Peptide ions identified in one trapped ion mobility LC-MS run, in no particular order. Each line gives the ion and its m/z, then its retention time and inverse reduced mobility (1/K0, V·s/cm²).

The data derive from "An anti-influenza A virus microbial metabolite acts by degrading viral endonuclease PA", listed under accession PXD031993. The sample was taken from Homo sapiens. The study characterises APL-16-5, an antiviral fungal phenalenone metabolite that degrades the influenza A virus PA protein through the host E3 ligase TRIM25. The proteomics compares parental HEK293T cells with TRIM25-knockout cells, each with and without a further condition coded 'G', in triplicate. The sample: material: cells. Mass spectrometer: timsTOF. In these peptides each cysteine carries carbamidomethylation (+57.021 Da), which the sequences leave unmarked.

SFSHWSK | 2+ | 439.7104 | 10.9 min | 0.801
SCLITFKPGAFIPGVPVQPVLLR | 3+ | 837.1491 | 83.6 min | 0.963
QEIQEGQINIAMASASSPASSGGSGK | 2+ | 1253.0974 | 44.9 min | 1.322
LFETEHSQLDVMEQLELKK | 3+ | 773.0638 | 57.8 min | 1.017
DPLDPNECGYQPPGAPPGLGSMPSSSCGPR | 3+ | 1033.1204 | 57.5 min | 1.032
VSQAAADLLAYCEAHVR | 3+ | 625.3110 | 49.7 min | 0.907
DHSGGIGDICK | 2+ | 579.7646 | 14.4 min | 0.885
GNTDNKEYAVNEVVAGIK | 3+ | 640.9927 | 41.2 min | 0.925
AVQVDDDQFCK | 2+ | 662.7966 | 23.1 min | 0.956
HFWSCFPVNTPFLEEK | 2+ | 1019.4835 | 73.7 min | 1.177
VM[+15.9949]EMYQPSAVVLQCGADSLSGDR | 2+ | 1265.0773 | 58.3 min | 1.314
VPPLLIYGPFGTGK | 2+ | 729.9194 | 78.6 min | 1.014
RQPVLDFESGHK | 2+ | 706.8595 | 20.1 min | 0.968
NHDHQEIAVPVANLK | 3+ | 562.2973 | 31.0 min | 0.831
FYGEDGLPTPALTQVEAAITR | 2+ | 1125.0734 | 81.2 min | 1.264
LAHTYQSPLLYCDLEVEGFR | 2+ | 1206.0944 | 67.2 min | 1.304
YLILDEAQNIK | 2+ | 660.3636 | 53.0 min | 0.982
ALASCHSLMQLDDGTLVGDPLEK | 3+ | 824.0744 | 63.8 min | 0.957
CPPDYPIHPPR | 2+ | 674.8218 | 25.7 min | 0.972
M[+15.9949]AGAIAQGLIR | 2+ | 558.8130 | 36.3 min | 0.878
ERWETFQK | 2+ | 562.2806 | 19.0 min | 0.881
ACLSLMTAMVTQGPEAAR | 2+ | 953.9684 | 66.7 min | 1.161
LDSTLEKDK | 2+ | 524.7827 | 8.2 min | 0.885
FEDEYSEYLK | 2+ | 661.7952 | 43.9 min | 0.968
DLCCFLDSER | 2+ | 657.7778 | 51.7 min | 0.952
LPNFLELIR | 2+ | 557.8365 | 83.3 min | 0.885
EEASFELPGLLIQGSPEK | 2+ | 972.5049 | 77.9 min | 1.154
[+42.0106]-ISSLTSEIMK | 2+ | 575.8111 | 48.2 min | 0.917
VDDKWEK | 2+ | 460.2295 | 8.4 min | 0.830
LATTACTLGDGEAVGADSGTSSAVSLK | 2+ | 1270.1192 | 44.4 min | 1.316
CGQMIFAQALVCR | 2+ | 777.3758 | 61.9 min | 1.032
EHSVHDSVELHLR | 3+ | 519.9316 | 17.4 min | 0.820
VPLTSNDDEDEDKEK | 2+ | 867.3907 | 9.6 min | 1.073
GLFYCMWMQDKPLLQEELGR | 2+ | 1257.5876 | 80.4 min | 1.331
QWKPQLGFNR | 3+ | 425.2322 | 35.9 min | 0.815
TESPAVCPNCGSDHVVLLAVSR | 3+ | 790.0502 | 47.1 min | 0.947
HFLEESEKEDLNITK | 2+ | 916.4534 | 30.0 min | 1.162